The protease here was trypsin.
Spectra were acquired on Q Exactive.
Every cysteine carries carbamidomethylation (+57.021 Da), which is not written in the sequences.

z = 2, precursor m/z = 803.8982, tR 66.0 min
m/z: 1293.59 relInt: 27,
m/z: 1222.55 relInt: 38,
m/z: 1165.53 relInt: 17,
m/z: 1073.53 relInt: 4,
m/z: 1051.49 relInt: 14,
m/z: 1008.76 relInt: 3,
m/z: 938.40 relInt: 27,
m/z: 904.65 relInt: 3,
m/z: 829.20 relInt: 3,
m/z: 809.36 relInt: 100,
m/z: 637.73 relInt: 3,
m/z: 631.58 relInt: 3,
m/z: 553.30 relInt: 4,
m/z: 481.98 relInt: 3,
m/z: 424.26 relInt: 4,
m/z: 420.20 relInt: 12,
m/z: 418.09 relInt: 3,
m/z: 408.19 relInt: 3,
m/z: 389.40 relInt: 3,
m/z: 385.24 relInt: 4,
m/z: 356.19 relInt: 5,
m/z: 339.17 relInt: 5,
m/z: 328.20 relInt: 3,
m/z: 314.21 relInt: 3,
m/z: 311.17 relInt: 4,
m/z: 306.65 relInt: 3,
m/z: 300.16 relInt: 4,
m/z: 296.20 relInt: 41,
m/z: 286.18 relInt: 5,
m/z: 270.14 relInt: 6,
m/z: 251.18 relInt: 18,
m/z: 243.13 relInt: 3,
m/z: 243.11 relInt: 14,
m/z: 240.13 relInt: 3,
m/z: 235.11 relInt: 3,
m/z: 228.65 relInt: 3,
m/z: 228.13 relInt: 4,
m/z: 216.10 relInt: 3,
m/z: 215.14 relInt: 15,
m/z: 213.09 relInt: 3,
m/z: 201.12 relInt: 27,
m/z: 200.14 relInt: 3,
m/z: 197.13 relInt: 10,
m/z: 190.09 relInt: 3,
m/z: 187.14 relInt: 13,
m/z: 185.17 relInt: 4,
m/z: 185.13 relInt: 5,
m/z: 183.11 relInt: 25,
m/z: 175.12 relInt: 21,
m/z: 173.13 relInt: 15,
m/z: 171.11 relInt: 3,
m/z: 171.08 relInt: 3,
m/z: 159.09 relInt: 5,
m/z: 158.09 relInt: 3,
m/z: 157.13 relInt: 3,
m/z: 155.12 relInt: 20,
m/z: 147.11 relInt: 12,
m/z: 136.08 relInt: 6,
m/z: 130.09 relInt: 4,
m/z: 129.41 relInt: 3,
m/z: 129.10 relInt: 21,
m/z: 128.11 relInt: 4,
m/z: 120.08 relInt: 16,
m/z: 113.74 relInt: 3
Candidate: VTIAGNLEPYEMNR (firm)
Mods: none
Formula: C69H111N19O23S
Error: -0.2 ppm
Matched intensity: 70%
Backbone bonds with an ion: 9 of 13
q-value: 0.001
Annotation: immonium Y = 136.08, internal IA-CO = 157.13, y1-NH3 = 158.09, a2 = 173.13, y1 = 175.12, b2-H2O = 183.11, internal IA = 185.13, internal TI-CO = 187.14, internal TI-H2O = 197.13, internal NL-CO = 200.14, b2 = 201.12, internal TI = 215.14, internal NL = 228.13, internal AGN = 243.11, internal LE = 243.13, internal TIA = 286.18, b3-H2O = 296.20, b3 = 314.21, internal IAGN = 356.19, b4 = 385.24, y3 = 420.20, b5-H2O = 424.26, y6 = 809.36, y7 = 938.40, y8 = 1051.49, y9 = 1165.53, y10 = 1222.55, y11 = 1293.59